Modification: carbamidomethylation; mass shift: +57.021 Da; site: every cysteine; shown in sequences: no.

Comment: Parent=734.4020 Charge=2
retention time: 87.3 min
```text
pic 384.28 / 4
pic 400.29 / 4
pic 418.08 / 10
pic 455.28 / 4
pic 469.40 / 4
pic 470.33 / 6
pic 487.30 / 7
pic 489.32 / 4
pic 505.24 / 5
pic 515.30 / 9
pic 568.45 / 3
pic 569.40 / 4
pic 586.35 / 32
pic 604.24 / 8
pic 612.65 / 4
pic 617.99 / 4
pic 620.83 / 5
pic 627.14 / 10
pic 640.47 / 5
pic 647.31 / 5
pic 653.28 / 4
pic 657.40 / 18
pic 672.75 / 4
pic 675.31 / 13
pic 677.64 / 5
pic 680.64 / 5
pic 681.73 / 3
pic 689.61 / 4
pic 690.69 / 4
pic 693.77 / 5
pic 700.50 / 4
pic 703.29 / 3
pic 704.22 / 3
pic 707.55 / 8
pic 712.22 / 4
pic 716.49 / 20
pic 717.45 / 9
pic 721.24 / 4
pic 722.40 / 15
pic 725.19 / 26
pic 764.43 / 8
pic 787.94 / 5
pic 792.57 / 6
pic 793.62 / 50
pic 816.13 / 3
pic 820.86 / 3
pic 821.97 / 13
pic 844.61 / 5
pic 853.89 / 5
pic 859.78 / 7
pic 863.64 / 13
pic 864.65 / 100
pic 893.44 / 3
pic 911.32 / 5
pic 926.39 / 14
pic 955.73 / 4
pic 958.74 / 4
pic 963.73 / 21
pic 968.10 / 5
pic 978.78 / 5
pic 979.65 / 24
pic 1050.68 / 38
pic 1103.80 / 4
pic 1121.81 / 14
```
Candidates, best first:
1) SGAMASVAPIISEVK(+8.01), 0.99
Modifications: a heavy SILAC label on K15
Calculated mass: 1466.7894 Da
Cleavages seen: 7 of 14
Source protein: Phosphoribosylformylglycinamidine synthase subunit PurQ (purQ, P65904)
Position in protein: 58-72
Neutral mass: 1466.789 Da
Residues whose order the peaks leave open: S1-A3, P9-I11, S12-K15
Peak labels: 400.29: b5-H2O; 418.08: b5; 470.33: y4; 487.30: b6-H2O; 505.24: b6; 586.35: b7-H2O; 604.24: b7; 627.14: y12(2+); 657.40: b8-H2O; 675.31: b8; 793.62: y7; 864.65: y8; 963.73: y9; 1050.68: y10; 1103.80: y11-H2O; 1121.81: y11

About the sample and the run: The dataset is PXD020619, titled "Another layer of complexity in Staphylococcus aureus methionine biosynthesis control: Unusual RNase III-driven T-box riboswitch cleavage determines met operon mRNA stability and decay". The sample was taken from Staphylococcus aureus subsp. aureus str. Newman. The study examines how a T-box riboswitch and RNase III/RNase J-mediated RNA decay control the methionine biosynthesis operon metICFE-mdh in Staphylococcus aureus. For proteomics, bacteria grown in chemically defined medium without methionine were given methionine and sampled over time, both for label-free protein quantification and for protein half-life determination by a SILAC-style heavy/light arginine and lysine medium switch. Proteins were digested with trypsin. MS2 fragmentation method: CID. Fragment masses are of low resolution, good to about 0.5 m/z.